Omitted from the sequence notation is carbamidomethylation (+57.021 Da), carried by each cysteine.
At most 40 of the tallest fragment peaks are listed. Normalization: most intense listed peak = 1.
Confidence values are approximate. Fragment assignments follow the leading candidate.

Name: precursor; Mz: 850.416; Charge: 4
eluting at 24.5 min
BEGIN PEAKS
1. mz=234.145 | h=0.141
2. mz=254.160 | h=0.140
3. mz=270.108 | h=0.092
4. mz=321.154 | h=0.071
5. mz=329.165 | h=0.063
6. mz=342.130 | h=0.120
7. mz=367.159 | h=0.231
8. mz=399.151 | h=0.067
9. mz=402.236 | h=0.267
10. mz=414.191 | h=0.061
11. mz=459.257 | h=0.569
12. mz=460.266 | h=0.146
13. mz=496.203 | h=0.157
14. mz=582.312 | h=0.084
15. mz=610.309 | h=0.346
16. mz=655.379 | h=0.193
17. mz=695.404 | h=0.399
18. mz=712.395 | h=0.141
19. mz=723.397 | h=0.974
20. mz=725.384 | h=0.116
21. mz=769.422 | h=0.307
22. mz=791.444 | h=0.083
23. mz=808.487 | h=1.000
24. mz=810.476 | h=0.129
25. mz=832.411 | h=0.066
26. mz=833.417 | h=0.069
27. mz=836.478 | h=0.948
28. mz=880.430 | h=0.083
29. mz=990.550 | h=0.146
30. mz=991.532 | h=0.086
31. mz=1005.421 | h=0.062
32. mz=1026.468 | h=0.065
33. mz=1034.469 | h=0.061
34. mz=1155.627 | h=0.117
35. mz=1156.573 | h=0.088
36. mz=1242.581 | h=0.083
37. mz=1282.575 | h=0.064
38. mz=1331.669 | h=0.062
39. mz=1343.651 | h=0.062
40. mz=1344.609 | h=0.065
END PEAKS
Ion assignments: {"234.145": "y2", "254.160": "b2", "270.108": "GPD internal", "342.130": "PDE internal", "367.159": "PGPD internal", "399.151": "GPDE internal", "402.236": "y4", "414.191": "b3", "459.257": "y5", "496.203": "PGPDE internal", "582.312": "a5", "610.309": "b5", "655.379": "y7", "695.404": "a6", "712.395": "y8", "723.397": "b6", "769.422": "y9", "808.487": "a7", "836.478": "b7", "990.550": "b9", "1034.469": "y22++", "1242.581": "b24-H2O++", "1331.669": "b12", "1343.651": "y15"}
Best hit: RPCPVIIPGPDEPSTSHSQTSGSNQGGPVGPASK
How sure: 0.90
Could also be: n/a
Modifications: only the fixed ones
Calculated mass: 3397.6321 Da
Backbone bonds with an ion: 14 of 33
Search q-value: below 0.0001

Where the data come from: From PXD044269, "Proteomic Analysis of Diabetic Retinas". Species of origin: Mus musculus. Conditions of this sample: strain: C57BL/6J; material: retina; extract: global proteome (no glycan enrichment). Digestion of the proteins employed trypsin. The instrument was LTQ Orbitrap Velos.